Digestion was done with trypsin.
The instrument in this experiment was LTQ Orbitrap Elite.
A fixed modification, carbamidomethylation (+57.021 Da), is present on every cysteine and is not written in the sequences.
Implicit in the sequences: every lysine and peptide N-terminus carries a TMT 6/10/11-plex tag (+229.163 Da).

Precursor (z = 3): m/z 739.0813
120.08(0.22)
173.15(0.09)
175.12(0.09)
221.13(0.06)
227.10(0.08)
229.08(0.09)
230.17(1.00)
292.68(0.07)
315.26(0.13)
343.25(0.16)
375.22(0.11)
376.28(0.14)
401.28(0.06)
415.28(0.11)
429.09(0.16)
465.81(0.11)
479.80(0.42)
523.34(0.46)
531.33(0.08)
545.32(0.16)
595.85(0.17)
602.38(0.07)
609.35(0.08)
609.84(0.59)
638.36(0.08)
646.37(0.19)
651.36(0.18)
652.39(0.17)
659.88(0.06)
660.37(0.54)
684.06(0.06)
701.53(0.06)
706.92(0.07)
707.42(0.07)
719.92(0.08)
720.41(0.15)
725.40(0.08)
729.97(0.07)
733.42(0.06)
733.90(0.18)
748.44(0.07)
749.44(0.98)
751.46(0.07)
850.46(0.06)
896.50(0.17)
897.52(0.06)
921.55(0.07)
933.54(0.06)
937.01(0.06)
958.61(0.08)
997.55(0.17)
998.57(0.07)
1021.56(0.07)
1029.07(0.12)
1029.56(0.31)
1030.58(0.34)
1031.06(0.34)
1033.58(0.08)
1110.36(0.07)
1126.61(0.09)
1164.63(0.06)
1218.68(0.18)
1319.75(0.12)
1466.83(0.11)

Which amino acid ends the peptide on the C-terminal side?
Phenylalanine (F).

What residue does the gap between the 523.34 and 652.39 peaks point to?
Gap: 129.05 | Match: glutamate (E) | Residue mass: 129.04

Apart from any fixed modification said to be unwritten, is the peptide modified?
None to report.

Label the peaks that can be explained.
230.17: whole tag, 749.44: y4, 609.84: b6(2+), 660.37: b7(2+), 523.34: y2, 479.80: b4(2+), 120.08: imm F, 733.90: b8(2+), 1218.68: b6, 651.36: b7-H2O(2+), 896.50: y5, 997.55: y6, 652.39: y3, 545.32: b5(2+), 343.25: b1, 315.26: a1, 415.28: b3(2+), 375.22: y4(2+), 227.10: internal PE, 958.61: b4

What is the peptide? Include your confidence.
IKEEMETFPEKF (very high, 99%)

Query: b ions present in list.
b1, b3, b4, b5, b6, b7 and b8.

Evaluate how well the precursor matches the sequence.
With a calculated m/z of 739.0811, the error comes to +0.3 ppm.